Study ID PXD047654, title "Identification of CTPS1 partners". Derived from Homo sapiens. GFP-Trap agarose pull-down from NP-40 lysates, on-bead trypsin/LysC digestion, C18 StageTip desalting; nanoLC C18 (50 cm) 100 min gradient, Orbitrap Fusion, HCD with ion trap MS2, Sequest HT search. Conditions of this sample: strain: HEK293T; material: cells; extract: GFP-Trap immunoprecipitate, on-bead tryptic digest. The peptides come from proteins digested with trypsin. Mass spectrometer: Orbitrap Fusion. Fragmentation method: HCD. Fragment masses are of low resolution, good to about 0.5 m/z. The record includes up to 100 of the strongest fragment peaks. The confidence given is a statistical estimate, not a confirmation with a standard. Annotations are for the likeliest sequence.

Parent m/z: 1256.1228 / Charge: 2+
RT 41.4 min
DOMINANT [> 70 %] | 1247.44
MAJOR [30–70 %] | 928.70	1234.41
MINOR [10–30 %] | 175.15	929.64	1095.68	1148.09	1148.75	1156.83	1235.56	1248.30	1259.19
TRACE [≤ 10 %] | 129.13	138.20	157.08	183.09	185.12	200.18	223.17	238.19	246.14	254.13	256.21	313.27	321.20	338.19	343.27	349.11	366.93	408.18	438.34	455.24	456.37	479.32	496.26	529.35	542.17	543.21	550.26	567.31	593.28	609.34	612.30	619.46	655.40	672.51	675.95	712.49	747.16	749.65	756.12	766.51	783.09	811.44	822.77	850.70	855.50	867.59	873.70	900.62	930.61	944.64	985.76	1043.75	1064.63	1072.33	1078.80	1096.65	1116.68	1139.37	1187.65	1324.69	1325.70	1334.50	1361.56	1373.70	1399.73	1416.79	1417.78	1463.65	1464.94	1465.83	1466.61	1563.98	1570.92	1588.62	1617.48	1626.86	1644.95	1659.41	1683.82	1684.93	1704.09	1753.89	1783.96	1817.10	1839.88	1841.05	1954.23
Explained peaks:
175.15: y1 +R
338.19: y2 +Y
496.26: y4 +AS
567.31: y5 +A
766.51: y7 +AQ
867.59: y8 +T
1095.68: y10 +PM
1324.69: y12 +TQ
928.70: y17++
985.76: y18++ +L
1064.63: y20++ +AS
1156.83: y22++ +PS
200.18: b2 +AQ
455.24: b5 +PSA
542.17: b6 +S
655.40: b7 +L
712.49: b8 +G
811.44: b9 +V
1187.65: b12 +GYR
1416.79: b14 +TQ
1644.95: b16 +PM
157.08: y1-H2O
321.20: y2-NH3
408.18: y3-NH3
479.32: y4-NH3
550.26: y5-NH3
1683.82: y15-NH3
1839.88: y17-NH3
183.09: b2-NH3
438.34: b5-NH3
1399.73: b14-NH3
1247.44: p-H2O++
1096.65: y10 iso1
1325.70: y12 iso1
1417.78: b14 iso1
1684.93: y15-NH3 iso1
1841.05: y17-NH3 iso1
Sequence: AQPSASLGVGYRTQPMTAQAASYR
ID confidence: 99%
Modified residues: none
Chemical formula: C107H171N33O35S
Calculated mass: 2510.2336 Da
Backbone bonds with an ion: 15 of 23
Species: Homo sapiens
Order not fixed by the main ion series: A1-Q2, P3-S4, G10-R12, T13-Q14, P15-M16, A18-Q19, A21-S22